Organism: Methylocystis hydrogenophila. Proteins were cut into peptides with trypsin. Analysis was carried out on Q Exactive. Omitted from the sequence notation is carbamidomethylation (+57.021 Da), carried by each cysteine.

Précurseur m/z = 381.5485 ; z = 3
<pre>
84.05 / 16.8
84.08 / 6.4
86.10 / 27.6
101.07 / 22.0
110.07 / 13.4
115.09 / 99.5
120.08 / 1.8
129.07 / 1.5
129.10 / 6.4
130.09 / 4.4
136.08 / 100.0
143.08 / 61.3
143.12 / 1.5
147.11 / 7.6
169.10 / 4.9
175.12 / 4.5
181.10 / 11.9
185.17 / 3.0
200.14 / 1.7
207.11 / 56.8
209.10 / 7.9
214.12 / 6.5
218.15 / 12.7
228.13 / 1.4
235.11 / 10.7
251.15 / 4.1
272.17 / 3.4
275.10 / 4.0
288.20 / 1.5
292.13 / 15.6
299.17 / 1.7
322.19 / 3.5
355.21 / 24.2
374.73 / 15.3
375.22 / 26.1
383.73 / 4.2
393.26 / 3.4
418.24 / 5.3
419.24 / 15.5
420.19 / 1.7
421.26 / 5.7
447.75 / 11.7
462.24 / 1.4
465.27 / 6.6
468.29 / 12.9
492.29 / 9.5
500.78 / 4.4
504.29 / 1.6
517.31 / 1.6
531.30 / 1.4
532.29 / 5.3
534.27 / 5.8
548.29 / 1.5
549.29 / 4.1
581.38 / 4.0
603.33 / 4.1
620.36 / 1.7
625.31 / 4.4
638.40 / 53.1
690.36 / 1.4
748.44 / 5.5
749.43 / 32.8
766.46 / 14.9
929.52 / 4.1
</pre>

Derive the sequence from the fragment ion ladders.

Charge 3+ and m/z 381.5485 put the neutral mass of the precursor at 1141.624 Da.

y ions, from the C-terminus, starting at water plus a proton (19.018):
y1 147.11: +128.09 = K
y2 218.15: +71.04 = A
y3 355.21: +137.06 = H
y4 468.29: +113.08 = L/I
y5 581.38: +113.09 = L/I
y6 638.40: +57.02 = G
y7 766.46: +128.06 = Q
y8 929.52: +163.06 = Y
MH+ exceeds the last y ion by 213.11, corresponding to perhaps G + R, or N + V (order unknown)

b series read N-terminus first; origin at a proton (1.007):
b2 143.08: +142.07 = a mass that would fit A + A
b3 214.12: +71.04 = A

What the steps support is <gap 142.07>AYQGLLHAK; they leave the rest open. Read L as L or I.

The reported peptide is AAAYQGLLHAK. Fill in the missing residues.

Gap 142.07 -> AA (142.074)
Its calculated mass is 1141.624 Da, and the precursor gives 1141.624.

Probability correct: 99%
Fragment matches: 147.11 -> y1 +K; 218.15 -> y2 +A; 355.21 -> y3 +H; 468.29 -> y4 +L; 581.38 -> y5 +L; 638.40 -> y6 +G; 766.46 -> y7 +Q; 383.73 -> y7²⁺; 929.52 -> y8 +Y; 465.27 -> y8²⁺; 500.78 -> y9²⁺ +A; 143.08 -> b2 +AA; 214.12 -> b3 +A; 129.10 -> y1-H2O; 130.09 -> y1-NH3; 200.14 -> y2-H2O; 749.43 -> y7-NH3; 375.22 -> y7-NH3²⁺; 115.09 -> a2; 207.11 -> int(AY-CO); 209.10 -> int(HA); 235.11 -> int(AY); 251.15 -> int(LH); 292.13 -> int(YQ); 299.17 -> int(QGL); 322.19 -> int(LHA); 420.19 -> int(AYQG); 421.26 -> int(GLLH); 84.05 -> imm Q-NH3; 84.08 -> imm K-NH3; 86.10 -> imm L/I; 101.07 -> imm Q; 110.07 -> imm H; 136.08 -> imm Y